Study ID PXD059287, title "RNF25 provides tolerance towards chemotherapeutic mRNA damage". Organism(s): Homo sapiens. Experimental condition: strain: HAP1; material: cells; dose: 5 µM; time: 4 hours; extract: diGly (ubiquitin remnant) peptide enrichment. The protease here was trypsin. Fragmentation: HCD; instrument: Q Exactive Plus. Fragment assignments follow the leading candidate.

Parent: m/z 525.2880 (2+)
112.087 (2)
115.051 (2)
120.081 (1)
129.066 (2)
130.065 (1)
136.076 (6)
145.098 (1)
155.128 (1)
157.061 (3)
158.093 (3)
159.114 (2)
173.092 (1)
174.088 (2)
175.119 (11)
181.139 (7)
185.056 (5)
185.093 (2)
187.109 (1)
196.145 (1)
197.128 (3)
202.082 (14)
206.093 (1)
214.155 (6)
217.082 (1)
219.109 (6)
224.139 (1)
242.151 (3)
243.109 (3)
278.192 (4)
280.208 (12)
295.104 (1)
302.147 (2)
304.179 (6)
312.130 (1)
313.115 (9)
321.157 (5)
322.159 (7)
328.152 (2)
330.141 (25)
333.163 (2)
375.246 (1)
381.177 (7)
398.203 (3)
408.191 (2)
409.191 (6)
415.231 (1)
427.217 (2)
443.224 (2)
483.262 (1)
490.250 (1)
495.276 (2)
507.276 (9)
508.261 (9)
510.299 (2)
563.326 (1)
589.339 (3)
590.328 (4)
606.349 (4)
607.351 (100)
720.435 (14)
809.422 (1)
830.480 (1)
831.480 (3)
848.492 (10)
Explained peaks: 174.088 is a2+, 181.139 is y1+, 185.056 is b2-NH3+, 202.082 is b2+, 214.155 is QI-CO internal, 242.151 is QI internal, 243.109 is NQ internal, 280.208 is y2+, 302.147 is a3+, 304.179 is y5++, 312.130 is b3-H2O+, 313.115 is b3-NH3+, 328.152 is PTE internal, 330.141 is b3+, 415.231 is a4+, 427.217 is PTEV internal, 443.224 is b4+, 510.299 is y4+, 589.339 is y5-H2O+, 590.328 is y5-NH3+, 607.351 is y5+, 720.435 is y6+, 830.480 is y7-H2O+, 848.492 is y7+
Candidates, best first:
  SNQIPTEVR(+6.02) (99%)
Elemental formula: C37[13C]6H74N14O16
Theoretical neutral mass: 1048.5609 Da
Mass error: +0.6 ppm
Bond coverage: 6 of 8
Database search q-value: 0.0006
Protein: FUN14 domain-containing protein 2 (FUNDC2, Q9BWH2)
Residues: 151-159
Order not shown by the fragments: S1-N2, T6-E7